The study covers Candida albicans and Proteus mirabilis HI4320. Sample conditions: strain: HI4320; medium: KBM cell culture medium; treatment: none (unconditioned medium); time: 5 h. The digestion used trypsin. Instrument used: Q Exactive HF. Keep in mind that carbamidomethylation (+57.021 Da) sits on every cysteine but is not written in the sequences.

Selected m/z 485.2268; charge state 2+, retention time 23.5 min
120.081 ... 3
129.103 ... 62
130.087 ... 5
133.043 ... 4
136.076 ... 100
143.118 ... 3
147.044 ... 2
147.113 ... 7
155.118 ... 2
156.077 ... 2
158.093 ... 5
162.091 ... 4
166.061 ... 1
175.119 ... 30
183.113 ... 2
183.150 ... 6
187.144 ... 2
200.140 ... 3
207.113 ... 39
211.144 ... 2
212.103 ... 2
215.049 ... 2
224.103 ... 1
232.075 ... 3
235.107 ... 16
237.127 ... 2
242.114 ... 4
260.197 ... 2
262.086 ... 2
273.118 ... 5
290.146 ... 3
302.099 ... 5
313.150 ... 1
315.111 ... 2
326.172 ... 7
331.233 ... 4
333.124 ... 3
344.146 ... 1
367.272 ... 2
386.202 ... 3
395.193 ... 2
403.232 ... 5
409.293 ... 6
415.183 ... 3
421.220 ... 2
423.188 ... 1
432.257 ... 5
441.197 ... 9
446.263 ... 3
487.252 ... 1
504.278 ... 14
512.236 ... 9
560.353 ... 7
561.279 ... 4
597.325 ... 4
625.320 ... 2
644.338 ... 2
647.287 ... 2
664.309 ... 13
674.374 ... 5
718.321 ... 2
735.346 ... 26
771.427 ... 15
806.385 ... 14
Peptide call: YAACTLDR, 99%
PTMs: only the fixed ones; Mass error: +0.5 ppm; Explained intensity: 57%; Bonds covered: 7 of 7; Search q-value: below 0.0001; From protein: Glutamate synthase [NADPH] large chain (gltB, B4EXM7); Neutral mass: 968.439 Da
Peaks accounted for: y1 = 175.119, y2 = 290.146, y3 = 403.232, y4 = 504.278, y5 = 664.309, y6 = 735.346, y7 = 806.385, b2 = 235.107, y1-NH3 = 158.093, y2-NH3 = 273.118, y3-NH3 = 386.202, y4-NH3 = 487.252, y5-NH3 = 647.287, y6-NH3 = 718.321, a2 = 207.113, internal AC = 232.075, internal CT = 262.086, internal ACT-H2O = 315.111, internal ACT = 333.124, C(cam) immonium = 133.043, Y immonium = 136.076
Probably co-isolated: AKPLDDALK [z=2] - y1 = 147.113, b2 = 200.140, y2 = 260.197, y3 = 331.233, y4 = 446.263, y6 = 674.374, y7 = 771.427